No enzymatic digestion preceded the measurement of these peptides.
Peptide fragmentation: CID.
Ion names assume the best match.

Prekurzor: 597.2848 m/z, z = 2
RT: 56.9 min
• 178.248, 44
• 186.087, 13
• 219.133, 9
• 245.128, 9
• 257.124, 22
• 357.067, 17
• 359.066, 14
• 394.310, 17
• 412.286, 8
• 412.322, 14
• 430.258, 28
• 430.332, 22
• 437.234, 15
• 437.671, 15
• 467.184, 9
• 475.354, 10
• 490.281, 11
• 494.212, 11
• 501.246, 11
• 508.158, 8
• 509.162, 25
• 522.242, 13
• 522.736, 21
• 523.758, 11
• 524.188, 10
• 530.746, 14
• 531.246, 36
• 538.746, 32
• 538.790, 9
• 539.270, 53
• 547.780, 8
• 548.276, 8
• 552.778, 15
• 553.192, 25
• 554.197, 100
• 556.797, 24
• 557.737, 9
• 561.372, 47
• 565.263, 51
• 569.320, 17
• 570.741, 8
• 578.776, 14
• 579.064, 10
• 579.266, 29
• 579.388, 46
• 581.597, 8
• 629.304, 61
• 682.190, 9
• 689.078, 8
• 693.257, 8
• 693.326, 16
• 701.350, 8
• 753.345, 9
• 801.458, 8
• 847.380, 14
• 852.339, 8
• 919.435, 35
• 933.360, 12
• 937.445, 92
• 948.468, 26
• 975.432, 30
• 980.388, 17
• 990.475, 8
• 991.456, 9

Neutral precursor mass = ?
1192.555 Da [(m/z − 1.00728) × 2].

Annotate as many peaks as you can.
219.133: y2
565.263: y5
693.326: y6
937.445: y8
186.087: b2
257.124: b3
501.246: b5
629.304: b6
847.380: b8
975.432: b9
919.435: y8-18
990.475: y9-18
991.456: y9-17

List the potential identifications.
NAAPFQSMQTV (99%)

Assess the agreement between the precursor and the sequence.
The calculated m/z comes out at 597.2846, for an error of +0.3 ppm.

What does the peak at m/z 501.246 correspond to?
The peak at m/z 501.246 is assigned to b5, which represents the first 5 residues (NAAPF), charge 1+.